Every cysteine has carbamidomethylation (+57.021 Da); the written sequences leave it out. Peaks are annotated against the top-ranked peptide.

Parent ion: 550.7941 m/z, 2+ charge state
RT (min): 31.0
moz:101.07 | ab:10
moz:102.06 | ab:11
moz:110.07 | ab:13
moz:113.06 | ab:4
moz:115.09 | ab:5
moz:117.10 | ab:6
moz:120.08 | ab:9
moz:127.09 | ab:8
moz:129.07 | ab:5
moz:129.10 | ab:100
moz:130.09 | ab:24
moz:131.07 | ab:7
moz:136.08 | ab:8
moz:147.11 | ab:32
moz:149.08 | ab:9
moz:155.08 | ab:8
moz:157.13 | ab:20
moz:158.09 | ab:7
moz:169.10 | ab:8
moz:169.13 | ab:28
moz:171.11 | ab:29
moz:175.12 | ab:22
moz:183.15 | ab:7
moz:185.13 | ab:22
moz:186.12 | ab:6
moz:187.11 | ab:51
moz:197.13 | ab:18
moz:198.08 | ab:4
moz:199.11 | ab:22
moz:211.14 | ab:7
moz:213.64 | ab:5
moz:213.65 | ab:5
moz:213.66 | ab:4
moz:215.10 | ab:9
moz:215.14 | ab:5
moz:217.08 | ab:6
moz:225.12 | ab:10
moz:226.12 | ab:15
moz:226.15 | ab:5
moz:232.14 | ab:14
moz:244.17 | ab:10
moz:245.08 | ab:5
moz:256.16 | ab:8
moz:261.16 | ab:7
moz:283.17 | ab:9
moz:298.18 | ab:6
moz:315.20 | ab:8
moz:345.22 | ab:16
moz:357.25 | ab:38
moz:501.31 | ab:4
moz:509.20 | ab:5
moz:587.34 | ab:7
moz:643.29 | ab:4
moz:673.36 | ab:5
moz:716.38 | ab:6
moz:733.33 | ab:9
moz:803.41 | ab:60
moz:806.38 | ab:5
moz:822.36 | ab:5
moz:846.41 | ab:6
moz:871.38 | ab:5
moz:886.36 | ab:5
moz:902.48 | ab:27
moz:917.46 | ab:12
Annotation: 147.11 y1, 357.25 y3, 587.34 y5, 716.38 y6, 803.41 y7, 902.48 y8, 199.11 b2, 298.18 b3, 129.10 y1-H2O, 130.09 y1-NH3, 171.11 a2, 643.29 int PVSETE, 102.06 Imm-E
Rank 1: TPVSETEPLK
Confidence in the match: 0.99
Modified residues: none
Molecular formula: C48H81N11O18
Theoretical neutral mass: 1099.5761 Da
Share of listed intensity explained: 43%
Bonds covered: 6 of 9
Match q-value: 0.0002
Source protein: Proliferation marker protein Ki-67 (Mki67, E9PVX6)
Protein positions: 797-806
Neutral mass: 1099.574 Da
Probably co-isolated: LAALEQEEAK (2+, m/z 551.29): 185.13 b2, 256.16 b3, 733.33 y6, 846.41 y7, 917.46 y8

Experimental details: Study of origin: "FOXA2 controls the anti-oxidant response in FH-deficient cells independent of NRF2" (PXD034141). Sampled organism(s): Mus musculus. Experimental condition: strain: Fh1-/- clone 1 cell line; material: cells; genotype: Fh1 knockout; time: 48 hours culture; extract: RIME immunoprecipitation, on-bead tryptic digest. Cleavage enzyme: trypsin. MS/MS on Q Exactive HF, fragmentation by HCD.